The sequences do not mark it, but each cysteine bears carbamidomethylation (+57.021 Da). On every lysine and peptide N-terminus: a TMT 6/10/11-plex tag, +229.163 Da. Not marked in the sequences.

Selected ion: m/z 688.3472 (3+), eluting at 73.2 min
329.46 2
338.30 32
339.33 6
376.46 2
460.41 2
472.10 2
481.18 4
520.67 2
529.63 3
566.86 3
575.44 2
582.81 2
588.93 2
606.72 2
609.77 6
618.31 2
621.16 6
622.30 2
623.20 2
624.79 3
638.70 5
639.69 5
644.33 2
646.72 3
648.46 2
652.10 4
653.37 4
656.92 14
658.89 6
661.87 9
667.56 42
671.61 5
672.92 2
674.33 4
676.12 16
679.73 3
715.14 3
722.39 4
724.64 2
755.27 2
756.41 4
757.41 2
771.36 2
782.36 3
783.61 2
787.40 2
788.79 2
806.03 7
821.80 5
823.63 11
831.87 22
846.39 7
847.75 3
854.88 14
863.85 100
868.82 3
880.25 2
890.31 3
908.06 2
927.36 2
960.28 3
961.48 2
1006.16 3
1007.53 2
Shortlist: {"GLM[Oxidation]AIDCPHTGIVDYR": "secure, 98%"}
Modifications: oxidation on M3; Molecular formula: C86[13C]4H144N23[15N]O27S2; Matched intensity: 43%; Source protein: L-2-hydroxyglutarate dehydrogenase, mitochondrial (L2HGDH, Q9H9P8); Protein's organism: Homo sapiens
Annotation: 338.30 (y2), 618.31 (b4), 671.61 (b10²⁺), 722.39 (y6), 756.41 (b12²⁺), 806.03 (b13²⁺), 823.63 (y7), 846.39 (b6), 854.88 (b14-H2O²⁺ or b14-NH3²⁺), 863.85 (b14²⁺)

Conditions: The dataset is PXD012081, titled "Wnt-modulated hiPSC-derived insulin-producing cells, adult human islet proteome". Organism: Homo sapiens. Recorded for this sample: run type: fraction series; material: hiPSC-derived pancreatic endocrine cells and adult pancreatic islets (mixed in TMT pool); extract: basic pH reversed-phase peptide fraction. The peptides result from digestion with trypsin. Acquisition details: instrument Orbitrap Fusion, fragmentation CID. Fragments were measured at unit resolution, so match them within 0.5 m/z.